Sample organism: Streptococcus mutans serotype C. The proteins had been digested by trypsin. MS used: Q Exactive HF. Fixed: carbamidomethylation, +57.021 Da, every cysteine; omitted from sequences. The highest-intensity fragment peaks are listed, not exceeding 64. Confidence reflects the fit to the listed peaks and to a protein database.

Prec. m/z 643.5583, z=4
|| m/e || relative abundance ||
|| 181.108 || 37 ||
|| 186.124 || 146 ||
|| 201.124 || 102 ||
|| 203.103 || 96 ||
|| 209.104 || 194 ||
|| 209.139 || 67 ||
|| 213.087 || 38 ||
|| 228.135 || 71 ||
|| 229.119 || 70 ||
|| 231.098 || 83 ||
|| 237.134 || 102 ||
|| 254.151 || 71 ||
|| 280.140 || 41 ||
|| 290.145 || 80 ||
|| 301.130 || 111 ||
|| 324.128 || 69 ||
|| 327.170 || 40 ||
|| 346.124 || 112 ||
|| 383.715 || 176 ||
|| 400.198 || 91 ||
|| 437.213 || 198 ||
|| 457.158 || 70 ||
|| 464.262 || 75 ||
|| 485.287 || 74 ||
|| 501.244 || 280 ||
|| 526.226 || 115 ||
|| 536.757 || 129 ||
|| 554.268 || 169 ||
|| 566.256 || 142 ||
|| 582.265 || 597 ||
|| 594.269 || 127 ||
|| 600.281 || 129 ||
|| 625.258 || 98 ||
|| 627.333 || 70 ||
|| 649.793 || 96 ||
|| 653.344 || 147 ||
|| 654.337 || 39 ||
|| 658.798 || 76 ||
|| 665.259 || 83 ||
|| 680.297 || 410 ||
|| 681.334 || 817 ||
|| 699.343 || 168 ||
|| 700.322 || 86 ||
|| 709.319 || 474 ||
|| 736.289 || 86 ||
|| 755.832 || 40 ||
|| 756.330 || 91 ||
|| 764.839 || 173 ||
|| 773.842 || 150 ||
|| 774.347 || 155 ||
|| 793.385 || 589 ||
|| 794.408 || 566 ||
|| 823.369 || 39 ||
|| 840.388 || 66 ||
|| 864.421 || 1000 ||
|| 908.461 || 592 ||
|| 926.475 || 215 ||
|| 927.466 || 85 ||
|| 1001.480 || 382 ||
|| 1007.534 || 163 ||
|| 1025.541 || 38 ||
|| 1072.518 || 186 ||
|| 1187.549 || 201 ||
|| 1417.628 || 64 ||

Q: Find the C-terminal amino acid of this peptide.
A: The residue is arginine (R).

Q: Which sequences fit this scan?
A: EGLYHVINVETEDAHALNEFDR
Chance of being right: 0.99

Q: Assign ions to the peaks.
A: {"864.421": "y7", "681.334": "b6-H2O", "582.265": "b5-H2O", "908.461": "b8-H2O", "793.385": "y6", "794.408": "b7-H2O", "709.319": "y12^2", "680.297": "y5", "1001.480": "y8", "501.244": "y8^2", "926.475": "b8", "1187.549": "y10", "437.213": "y3", "209.104": "int(AH)", "1072.518": "y9", "764.839": "y13-H2O^2", "699.343": "b6", "1007.534": "b9-H2O", "774.347": "y13^2 iso1", "773.842": "y13^2", "566.256": "y4", "600.281": "b5", "536.757": "y9^2", "594.269": "y10^2", "346.124": "int(TED)", "301.130": "int(YH)", "237.134": "int(HV)", "201.124": "int(VE-CO)", "649.793": "y11-H2O^2", "203.103": "int(ET-CO)", "400.198": "int(YHV)", "700.322": "y12-H2O^2", "231.098": "int(ET)", "290.145": "y2", "658.798": "y11^2", "464.262": "int(HVIN)", "228.135": "int(IN)", "229.119": "int(VE)", "324.128": "int(DAH)", "209.139": "int(HV-CO)", "1417.628": "y12", "280.140": "int(AHA)", "823.369": "y14^2", "1025.541": "b9", "213.087": "int(ET-H2O)", "181.108": "int(AH-CO)"}

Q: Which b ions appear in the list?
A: b5, b6, b8 and b9.